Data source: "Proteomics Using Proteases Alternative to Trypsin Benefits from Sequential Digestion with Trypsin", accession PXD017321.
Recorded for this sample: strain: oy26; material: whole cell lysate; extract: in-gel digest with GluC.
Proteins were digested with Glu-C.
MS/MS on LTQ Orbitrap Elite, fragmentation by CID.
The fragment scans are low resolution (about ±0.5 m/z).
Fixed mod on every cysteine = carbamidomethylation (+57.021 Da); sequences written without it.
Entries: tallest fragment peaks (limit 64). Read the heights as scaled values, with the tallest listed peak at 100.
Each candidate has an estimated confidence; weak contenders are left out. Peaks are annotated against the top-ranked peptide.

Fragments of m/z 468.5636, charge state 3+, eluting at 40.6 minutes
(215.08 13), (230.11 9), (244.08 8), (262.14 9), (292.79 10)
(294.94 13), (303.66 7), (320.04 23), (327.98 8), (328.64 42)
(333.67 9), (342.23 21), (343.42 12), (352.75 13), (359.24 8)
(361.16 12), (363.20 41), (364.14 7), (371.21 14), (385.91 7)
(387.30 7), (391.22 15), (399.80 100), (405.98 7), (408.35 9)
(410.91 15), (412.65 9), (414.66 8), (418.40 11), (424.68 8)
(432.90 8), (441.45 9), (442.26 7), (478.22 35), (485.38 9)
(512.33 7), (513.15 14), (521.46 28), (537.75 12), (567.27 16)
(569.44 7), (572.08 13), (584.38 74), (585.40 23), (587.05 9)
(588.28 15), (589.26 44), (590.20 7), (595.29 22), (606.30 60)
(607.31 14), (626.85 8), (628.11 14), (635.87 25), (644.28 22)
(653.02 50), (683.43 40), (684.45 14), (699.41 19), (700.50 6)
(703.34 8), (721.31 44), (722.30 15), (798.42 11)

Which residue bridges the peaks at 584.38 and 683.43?
The step is 99.05; valine (V) has residue mass 99.07 and matches it.

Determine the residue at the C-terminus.
It is aspartate (D).

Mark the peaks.
  262.14 y2 +KD
  363.20 y3 +T
  478.22 y4 +D
  606.30 y5 +Q
  303.66 y5^2
  721.31 y6 +D
  361.16 y6^2
  410.91 y7^2 +V
  595.29 y10^2 +RVN
  653.02 y11^2 +D
  215.08 b2 +VD
  371.21 b3 +R
  584.38 b5 +VN
  292.79 b5^2
  683.43 b6 +V
  342.23 b6^2
  798.42 b7 +D
  399.80 b7^2
  521.46 b9^2 +QD
  572.08 b10^2 +T
  635.87 b11^2 +K
  244.08 y2-H2O
  588.28 y5-H2O
  589.26 y5-NH3
  703.34 y6-H2O
  567.27 b5-NH3
  512.33 b9-H2O^2
  364.14 y3 13C
  585.40 b5 13C
  590.20 y5-NH3 13C
  607.31 y5 13C
  684.45 b6 13C
  722.30 y6 13C

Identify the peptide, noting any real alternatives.
* VDRVNVDQDTKD (99%)

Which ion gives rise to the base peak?
Assignment for m/z 399.80: b7^2, i.e. the first 7 residues (VDRVNVD), charge 2+.